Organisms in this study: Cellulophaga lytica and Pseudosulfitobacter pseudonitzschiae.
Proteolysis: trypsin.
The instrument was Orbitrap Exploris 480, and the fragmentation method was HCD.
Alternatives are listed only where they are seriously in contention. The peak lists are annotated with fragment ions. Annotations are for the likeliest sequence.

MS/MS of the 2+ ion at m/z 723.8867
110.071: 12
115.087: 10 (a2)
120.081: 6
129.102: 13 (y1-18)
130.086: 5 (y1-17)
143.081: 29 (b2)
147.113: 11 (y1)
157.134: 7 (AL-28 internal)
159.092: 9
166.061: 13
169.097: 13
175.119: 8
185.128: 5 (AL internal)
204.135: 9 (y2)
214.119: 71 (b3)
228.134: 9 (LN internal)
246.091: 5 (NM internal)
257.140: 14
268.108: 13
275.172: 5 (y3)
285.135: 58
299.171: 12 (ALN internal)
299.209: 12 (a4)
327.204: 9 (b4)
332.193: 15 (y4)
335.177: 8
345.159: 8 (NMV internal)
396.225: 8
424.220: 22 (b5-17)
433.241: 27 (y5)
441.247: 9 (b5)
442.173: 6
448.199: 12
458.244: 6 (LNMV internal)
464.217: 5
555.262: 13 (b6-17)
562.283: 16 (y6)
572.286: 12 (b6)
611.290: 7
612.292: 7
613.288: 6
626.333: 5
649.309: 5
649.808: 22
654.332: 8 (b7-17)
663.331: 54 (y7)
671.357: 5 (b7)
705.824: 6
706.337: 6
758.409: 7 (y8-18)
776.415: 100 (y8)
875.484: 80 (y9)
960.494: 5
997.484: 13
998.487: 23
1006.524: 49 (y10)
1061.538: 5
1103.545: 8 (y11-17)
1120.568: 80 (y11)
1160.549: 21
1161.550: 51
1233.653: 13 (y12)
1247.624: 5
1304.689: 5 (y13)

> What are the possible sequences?
1. AAALNMVITETGAGK | 99%

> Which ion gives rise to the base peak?
The ion y8 accounts for m/z 776.415: the last 8 residues (ITETGAGK), charge 1+.

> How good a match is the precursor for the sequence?
With a calculated m/z of 723.8847, the error comes to +2.8 ppm.

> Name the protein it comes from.
Glyceraldehyde-3-phosphate dehydrogenase, type I (Celly_0009, F0REQ2, Cellulophaga lytica), residues 340 to 354.

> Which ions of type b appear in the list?
b2, b3, b4, b5, b6 and b7.